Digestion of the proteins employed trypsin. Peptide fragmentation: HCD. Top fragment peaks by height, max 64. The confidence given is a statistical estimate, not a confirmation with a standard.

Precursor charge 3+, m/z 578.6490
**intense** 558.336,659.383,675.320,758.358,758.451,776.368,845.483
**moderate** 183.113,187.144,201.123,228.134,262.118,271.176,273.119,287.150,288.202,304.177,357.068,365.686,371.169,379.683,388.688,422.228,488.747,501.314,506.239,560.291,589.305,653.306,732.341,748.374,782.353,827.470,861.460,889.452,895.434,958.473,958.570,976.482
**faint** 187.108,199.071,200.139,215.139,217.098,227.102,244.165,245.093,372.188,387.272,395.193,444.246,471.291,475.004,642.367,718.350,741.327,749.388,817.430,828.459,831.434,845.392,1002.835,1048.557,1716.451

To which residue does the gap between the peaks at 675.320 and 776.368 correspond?
The spacing comes out at 101.048. That corresponds to threonine (T), residue mass 101.048.

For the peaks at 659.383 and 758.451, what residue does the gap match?
The distance between the peaks is 99.068, which fits the residue mass of valine (V), 99.068.

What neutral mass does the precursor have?
The value is 1732.925 Da, the product of (m/z − 1.00728) and 3.

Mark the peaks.
y2	288.202
y3	387.272
y4	501.314
y5	558.336
y6	659.383
y7	758.451
y8	845.483
y9	958.570
b2	304.177
b5	560.291
b6	675.320
b7	776.368
b7^2+	388.688
b8	889.452
b9	976.482
b9^2+	488.747
y2-17	271.176
y8-18	827.470
y8-17	828.459
b2-17	287.150
b7-18	758.358
b7-18^2+	379.683
b9-18	958.473
a7	748.374
a8	861.460
internal IS-18	183.113
internal SV	187.108
internal TI-28	187.144
internal IS	201.123
internal TI	215.139
internal TGN	273.119
internal VTGN	372.188

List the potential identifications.
FRAGQDTISVTGNVLR
Confidence: 99%

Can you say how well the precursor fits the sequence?
m/z (calc) = 578.6480; error = +1.8 ppm.